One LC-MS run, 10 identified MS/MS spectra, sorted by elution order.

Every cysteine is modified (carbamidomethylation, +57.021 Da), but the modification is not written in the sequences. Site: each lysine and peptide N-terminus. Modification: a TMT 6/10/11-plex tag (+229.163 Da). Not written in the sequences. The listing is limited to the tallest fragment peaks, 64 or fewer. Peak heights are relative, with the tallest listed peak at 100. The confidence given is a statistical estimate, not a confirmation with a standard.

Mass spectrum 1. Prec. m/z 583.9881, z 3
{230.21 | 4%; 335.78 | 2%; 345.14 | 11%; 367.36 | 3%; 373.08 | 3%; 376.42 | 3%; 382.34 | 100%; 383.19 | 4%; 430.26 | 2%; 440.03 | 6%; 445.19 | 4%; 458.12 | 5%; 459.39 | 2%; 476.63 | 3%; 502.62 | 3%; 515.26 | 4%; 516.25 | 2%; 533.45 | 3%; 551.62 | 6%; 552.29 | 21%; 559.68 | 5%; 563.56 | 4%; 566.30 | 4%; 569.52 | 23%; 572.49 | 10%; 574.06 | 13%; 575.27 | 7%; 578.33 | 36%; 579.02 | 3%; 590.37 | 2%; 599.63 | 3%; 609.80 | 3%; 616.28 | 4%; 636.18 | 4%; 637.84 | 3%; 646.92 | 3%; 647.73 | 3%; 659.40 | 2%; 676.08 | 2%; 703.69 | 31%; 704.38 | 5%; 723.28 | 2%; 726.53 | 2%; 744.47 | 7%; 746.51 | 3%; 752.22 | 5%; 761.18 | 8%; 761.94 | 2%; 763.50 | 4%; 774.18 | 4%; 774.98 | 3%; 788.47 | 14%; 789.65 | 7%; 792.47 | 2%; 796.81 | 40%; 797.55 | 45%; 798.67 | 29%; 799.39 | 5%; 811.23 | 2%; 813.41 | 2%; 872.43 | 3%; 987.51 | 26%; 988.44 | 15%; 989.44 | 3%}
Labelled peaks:
345.14  b1
382.34  y5^2+
430.26  a2
458.12  b2
515.26  b3
572.49  b9-H2O^2+ or y3-NH3
578.33  parent-H2O^3+
616.28  b4
646.92  y10^2+
659.40  y4-NH3
703.69  y11^2+
744.47  b5
763.50  y5
788.47  b11^2+
872.43  b6
987.51  b7
988.44  b7 isotope
Peptide: DLGTQQDSSGKR
Match confidence: very strong, 99%
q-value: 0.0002; Observed mass: 1748.942 Da; Order taken from the database: S8-K11

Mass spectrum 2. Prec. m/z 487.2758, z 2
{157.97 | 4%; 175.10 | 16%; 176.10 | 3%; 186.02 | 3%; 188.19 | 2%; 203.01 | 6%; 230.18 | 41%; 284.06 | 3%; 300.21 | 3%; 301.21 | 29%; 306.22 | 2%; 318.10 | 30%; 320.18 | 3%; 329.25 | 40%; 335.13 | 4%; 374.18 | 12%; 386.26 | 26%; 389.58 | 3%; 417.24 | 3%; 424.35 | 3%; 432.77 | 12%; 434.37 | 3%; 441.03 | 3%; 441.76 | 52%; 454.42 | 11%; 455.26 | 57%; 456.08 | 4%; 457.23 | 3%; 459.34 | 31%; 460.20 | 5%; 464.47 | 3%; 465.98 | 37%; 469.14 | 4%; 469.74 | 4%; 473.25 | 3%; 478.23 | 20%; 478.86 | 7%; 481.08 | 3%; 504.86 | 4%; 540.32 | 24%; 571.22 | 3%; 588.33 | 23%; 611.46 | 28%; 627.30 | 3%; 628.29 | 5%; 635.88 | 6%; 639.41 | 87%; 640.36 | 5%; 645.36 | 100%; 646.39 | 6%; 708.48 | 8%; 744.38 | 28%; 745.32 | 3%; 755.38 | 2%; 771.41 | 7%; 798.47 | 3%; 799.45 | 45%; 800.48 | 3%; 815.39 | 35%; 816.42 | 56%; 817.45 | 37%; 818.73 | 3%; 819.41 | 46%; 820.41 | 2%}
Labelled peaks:
175.10  y1
301.21  a1
318.10  y2-NH3
329.25  b1
335.13  y2
386.26  b2
417.24  y3-NH3
434.37  y3
455.26  a3
473.25  y4-H2O
478.23  parent-H2O^2+
540.32  b4
588.33  y5
611.46  a5
627.30  y6-H2O
628.29  y6-NH3
639.41  b5
640.36  b5 isotope
645.36  y6
646.39  y6 isotope
771.41  a6
799.45  b6
800.48  b6 isotope
Peptide: VGPGVCR
Match confidence: very strong, 98%
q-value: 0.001; Observed mass: 972.537 Da; Order taken from the database: P3-G4

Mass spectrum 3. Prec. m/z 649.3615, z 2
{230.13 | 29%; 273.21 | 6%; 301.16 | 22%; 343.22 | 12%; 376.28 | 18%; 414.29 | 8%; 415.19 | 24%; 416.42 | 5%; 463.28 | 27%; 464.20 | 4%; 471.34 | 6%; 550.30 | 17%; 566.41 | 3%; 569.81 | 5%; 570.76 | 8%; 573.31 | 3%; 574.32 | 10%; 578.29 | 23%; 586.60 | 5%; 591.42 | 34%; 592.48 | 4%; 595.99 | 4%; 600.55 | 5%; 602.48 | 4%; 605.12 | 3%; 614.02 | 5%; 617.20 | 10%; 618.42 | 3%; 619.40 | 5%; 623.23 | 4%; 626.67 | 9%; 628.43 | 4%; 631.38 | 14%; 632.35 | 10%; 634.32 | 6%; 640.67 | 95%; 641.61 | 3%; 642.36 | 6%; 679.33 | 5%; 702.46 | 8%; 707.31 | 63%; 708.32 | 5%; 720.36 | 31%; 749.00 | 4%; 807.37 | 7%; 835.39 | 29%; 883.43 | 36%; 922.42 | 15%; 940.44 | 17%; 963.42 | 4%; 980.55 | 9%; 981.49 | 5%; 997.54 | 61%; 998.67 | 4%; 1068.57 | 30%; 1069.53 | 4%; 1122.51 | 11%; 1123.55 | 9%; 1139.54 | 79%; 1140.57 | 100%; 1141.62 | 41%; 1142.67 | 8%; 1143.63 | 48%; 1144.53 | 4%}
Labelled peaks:
273.21  a1
301.16  b1
376.28  y1
415.19  b2
463.28  y2
464.20  y2 isotope
550.30  a3
573.31  y3-H2O
574.32  y3-NH3
578.29  b3
591.42  y3
592.48  y3 isotope
640.67  parent-H2O^2+
679.33  a4
702.46  y4-H2O
707.31  b4
708.32  b4 isotope
720.36  y4
807.37  a5
835.39  b5
883.43  y5
922.42  b6
980.55  y6-NH3
981.49  y6-NH3 isotope
997.54  y6
998.67  y6 isotope
Peptide: ANYEQSK
Match confidence: very strong, 99%
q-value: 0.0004; Observed mass: 1296.708 Da; Order taken from the database: none

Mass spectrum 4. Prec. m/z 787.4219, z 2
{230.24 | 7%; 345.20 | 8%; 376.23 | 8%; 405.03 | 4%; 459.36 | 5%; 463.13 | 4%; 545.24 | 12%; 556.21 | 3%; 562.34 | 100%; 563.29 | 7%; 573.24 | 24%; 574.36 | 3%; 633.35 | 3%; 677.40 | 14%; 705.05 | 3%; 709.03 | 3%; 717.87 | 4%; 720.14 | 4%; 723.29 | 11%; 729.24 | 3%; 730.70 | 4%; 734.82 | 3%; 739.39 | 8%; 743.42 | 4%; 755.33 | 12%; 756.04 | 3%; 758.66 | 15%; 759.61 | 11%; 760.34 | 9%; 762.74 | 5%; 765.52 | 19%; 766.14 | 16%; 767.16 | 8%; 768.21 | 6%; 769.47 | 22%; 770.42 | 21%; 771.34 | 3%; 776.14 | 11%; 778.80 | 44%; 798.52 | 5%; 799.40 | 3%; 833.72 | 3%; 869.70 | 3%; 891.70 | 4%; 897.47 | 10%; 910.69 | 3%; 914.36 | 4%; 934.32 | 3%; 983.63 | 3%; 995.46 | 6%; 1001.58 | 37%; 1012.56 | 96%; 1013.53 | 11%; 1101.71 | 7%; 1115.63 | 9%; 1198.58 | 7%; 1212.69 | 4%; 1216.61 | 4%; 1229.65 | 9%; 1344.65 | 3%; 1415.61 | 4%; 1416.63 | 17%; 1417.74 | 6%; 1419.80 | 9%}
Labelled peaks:
345.20  b1
376.23  y1
459.36  b2
545.24  a3 or y2-NH3
556.21  b3-NH3
562.34  y2
563.29  y2 isotope
573.24  b3
574.36  b3 isotope
677.40  y3
778.80  parent-H2O^2+
798.52  b5
799.40  b5 isotope
897.47  b6
983.63  y6-H2O
995.46  b7-NH3
1001.58  y6
1012.56  b7
1013.53  b7 isotope
1115.63  y7
1198.58  b8
1212.69  y8-NH3
1229.65  y8
Peptide: DNNPQVDWK
Match confidence: very strong, 99%
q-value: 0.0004; Observed mass: 1572.829 Da; Order taken from the database: P4-Q5

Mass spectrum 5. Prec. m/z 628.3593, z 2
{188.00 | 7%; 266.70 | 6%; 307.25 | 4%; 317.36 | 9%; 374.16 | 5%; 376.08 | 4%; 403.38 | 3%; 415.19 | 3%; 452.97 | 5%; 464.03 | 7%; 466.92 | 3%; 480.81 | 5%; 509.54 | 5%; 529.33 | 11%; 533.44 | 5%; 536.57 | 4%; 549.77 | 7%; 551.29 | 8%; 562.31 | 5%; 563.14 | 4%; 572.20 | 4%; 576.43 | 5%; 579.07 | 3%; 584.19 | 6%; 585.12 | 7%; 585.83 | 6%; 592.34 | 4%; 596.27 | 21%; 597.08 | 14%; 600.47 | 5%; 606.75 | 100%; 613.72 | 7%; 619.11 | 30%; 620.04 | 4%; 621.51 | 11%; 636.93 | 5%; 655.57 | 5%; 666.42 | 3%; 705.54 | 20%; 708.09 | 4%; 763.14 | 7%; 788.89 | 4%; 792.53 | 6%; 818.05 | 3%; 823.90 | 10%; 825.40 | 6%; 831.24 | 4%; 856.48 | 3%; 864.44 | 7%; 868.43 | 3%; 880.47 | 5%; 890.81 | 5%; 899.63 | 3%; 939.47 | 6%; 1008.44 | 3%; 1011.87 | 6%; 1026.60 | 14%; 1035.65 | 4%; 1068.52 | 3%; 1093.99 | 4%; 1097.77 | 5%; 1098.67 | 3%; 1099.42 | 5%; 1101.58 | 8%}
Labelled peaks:
317.36  b1
533.44  b3-H2O
551.29  b3
619.11  parent-H2O^2+
705.54  y4
792.53  y5
880.47  b6
939.47  y6
Peptide: SFSPTMK
Match confidence: strong, 90%
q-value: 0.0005; Observed mass: 1254.704 Da; Order taken from the database: P4-M6

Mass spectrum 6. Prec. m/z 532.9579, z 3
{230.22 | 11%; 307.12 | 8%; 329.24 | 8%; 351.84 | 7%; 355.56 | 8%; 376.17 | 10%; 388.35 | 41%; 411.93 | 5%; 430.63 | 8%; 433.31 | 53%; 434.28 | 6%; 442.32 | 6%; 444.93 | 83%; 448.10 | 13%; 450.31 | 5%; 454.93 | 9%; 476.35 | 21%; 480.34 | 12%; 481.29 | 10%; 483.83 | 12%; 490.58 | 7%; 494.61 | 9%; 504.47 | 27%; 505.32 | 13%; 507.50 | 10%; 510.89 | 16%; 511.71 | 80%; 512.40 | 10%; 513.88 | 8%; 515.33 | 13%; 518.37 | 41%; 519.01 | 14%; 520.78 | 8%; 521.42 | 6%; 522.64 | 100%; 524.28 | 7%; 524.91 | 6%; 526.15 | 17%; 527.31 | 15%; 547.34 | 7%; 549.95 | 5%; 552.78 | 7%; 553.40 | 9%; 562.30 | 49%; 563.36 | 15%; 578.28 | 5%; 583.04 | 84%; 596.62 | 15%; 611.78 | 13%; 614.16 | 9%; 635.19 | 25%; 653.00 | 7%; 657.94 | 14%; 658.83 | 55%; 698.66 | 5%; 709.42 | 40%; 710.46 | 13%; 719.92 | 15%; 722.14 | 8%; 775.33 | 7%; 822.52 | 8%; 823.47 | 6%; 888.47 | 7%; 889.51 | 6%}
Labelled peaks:
355.56  y4^2+
376.17  y1
388.35  b4^2+
411.93  y5^2+
433.31  y2
434.28  y2 isotope
444.93  b5^2+
518.37  b6^2+
549.95  y7-H2O^2+
562.30  y3
563.36  y3 isotope
583.04  b7^2+
611.78  b8^2+
709.42  y4
710.46  y4 isotope
775.33  b4
822.52  y5
888.47  b5
Peptide: NHMYLFEGK
Match confidence: very strong, 99%
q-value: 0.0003; Observed mass: 1595.852 Da; Order taken from the database: N1-Y4

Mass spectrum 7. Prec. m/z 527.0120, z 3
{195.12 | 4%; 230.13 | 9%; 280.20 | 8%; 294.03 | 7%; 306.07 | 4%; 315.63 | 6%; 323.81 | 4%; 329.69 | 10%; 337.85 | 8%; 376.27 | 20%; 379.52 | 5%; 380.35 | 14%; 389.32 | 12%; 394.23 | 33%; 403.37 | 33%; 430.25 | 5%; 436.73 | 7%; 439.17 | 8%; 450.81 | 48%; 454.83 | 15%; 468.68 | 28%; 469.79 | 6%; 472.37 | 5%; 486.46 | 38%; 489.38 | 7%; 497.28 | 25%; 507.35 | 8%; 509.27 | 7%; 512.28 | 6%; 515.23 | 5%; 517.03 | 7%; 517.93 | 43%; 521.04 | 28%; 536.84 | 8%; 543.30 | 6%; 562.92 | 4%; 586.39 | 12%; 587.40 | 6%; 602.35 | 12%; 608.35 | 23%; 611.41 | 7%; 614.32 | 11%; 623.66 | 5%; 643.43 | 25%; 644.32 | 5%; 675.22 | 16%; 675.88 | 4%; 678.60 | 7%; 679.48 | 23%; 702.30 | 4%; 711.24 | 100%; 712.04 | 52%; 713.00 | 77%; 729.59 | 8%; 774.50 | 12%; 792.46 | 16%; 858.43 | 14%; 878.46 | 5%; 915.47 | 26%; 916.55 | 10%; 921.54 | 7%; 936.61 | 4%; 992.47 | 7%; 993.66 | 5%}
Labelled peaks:
337.85  b2^2+
376.27  y1
394.23  b3^2+
450.81  b4^2+
486.46  b5^2+
489.38  y2-H2O
497.28  y7^2+
507.35  y2
521.04  parent-H2O^3+
536.84  b6^2+
602.35  b7^2+
608.35  y3
679.48  y4
774.50  y5-H2O
792.46  y5
992.47  y7
993.66  y7 isotope
Peptide: KSLLATMK
Match confidence: very strong, 99%
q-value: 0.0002; Observed mass: 1578.014 Da; Order taken from the database: none

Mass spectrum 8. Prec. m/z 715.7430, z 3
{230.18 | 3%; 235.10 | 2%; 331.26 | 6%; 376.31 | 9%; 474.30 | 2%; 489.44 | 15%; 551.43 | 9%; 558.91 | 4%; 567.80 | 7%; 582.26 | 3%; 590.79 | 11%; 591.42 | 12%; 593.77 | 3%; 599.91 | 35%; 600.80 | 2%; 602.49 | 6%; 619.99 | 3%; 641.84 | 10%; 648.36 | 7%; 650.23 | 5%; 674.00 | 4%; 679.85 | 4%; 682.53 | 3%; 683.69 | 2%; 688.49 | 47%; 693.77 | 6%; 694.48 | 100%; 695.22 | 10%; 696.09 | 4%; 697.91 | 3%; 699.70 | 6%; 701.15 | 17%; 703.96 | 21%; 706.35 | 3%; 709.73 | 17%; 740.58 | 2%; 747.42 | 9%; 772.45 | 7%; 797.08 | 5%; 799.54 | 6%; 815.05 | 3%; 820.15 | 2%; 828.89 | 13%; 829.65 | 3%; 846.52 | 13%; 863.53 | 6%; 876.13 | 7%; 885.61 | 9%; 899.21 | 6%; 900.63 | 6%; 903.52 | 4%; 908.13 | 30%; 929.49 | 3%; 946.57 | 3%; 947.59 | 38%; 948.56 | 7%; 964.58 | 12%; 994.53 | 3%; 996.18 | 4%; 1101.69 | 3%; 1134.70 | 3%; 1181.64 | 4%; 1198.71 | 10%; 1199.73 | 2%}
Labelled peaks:
331.26  b1
376.31  y1
474.30  b7^2+
489.44  y2
551.43  y7^2+
591.42  b9^2+
599.91  y8^2+
602.49  y3
641.84  b10^2+
648.36  b4
709.73  parent-H2O^3+
747.42  b5
772.45  b12^2+
828.89  b13^2+
846.52  b6
863.53  y5
885.61  b14^2+
908.13  y14^2+
946.57  y6-H2O
947.59  b7
948.56  b7 isotope
964.58  y6
1101.69  y7
1181.64  b9
1198.71  y8
1199.73  y8 isotope
Peptide: TPGYVVTPHTM[Oxidation]NLLK
Match confidence: very strong, 99%
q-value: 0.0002; Observed mass: 2144.207 Da; Order taken from the database: P2-Y4, M11-N12

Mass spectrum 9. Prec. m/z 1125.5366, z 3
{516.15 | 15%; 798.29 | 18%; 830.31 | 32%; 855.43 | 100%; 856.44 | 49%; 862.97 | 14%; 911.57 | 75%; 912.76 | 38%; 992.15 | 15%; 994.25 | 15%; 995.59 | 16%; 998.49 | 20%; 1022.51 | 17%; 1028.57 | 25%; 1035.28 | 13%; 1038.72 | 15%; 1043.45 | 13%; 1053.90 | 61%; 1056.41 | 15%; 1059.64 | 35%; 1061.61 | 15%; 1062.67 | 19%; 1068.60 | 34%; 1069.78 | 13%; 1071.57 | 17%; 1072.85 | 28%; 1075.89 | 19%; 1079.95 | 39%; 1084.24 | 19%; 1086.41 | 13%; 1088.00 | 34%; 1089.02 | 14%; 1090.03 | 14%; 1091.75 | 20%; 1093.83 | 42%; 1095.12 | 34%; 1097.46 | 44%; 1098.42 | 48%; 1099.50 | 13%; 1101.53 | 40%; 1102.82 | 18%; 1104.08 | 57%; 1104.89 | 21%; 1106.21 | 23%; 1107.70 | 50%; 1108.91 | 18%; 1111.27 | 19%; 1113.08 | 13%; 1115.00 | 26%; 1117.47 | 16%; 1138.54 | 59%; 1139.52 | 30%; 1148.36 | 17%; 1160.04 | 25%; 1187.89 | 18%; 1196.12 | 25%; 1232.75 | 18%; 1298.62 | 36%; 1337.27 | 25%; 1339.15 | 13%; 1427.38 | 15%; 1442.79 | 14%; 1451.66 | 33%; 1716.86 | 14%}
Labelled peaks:
516.15  y4
798.29  b5
830.31  y14^2+
855.43  y7
856.44  y7 isotope
911.57  b6
912.76  b6 isotope
998.49  b7
1097.46  b8
1138.54  y10
1232.75  y21^2+
1298.62  y11
1451.66  y25^2+
1716.86  b13
Peptide: EDPNLISVNNFEDCSLCPSVPIEHGFR
Match confidence: strong, 90%
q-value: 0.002; Observed mass: 3373.588 Da; Order taken from the database: E1-D2, P3-L5, N9-D13, C14-L16, P18-V20, P21-E23, H24-R27

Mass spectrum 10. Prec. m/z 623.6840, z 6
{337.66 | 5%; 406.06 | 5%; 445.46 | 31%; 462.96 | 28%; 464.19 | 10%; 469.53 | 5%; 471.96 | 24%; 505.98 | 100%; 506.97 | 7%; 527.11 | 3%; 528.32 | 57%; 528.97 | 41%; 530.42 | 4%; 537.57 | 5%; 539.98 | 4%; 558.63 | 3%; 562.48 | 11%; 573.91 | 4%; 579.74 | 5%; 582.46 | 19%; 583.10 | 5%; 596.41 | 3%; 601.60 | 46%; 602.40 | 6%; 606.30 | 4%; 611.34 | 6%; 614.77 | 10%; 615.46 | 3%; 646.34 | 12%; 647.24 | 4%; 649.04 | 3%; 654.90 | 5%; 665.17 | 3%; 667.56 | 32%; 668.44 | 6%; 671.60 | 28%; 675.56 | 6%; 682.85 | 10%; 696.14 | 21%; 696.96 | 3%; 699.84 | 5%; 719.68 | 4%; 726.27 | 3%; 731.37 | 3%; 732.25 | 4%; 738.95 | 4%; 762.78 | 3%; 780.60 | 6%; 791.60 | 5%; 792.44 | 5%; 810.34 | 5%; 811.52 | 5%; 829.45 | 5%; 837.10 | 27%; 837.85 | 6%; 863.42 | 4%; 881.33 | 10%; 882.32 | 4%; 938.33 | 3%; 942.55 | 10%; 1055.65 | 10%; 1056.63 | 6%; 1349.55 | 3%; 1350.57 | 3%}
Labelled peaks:
471.96  b8^2+
505.98  y7^2+
528.32  b9^2+
562.48  y8^2+
667.56  y10^2+ or b5-H2O
696.14  y11^2+
829.45  b7
942.55  b8
1055.65  b9
1056.63  b9 isotope
Peptide: LTAGLGSLIPEGDAGPDAAGPDAAGPLLPGRPQVK
Match confidence: strong, 90%
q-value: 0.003; Observed mass: 3736.060 Da; Order taken from the database: L1-S7, P10-A24, G25-L27, P29-K35

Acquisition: The biological material was derived from Homo sapiens. Sample conditions: fraction: 17. The sample was digested using trypsin. Data were collected with CID fragmentation on Orbitrap Fusion Lumos. Expect fragment mass errors of up to 0.5 m/z.